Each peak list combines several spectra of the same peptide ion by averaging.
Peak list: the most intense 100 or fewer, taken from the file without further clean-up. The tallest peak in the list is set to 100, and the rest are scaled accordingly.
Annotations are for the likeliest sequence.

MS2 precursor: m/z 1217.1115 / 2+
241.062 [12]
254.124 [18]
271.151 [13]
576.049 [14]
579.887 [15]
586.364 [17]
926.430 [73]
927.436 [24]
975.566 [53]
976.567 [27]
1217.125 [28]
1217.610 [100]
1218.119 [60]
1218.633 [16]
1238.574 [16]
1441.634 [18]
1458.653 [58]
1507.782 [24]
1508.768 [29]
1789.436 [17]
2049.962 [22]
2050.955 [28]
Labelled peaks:
- 586.364: y6
- 975.566: y9
- 1507.782: y14
- 2049.962: y20
- 271.151: b2
- 926.430: b9
- 1458.653: b14
- 254.124: b2-NH3
- 1441.634: b14-NH3
- 927.436: b9+i
- 976.567: y9+i
- 1508.768: y14+i
- 2050.955: y20+i
Candidates:
1. NRIPESGGDNGVFDIFELIGGAR	tentative

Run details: Source species: Mus musculus. Precursor fragmentation: HCD.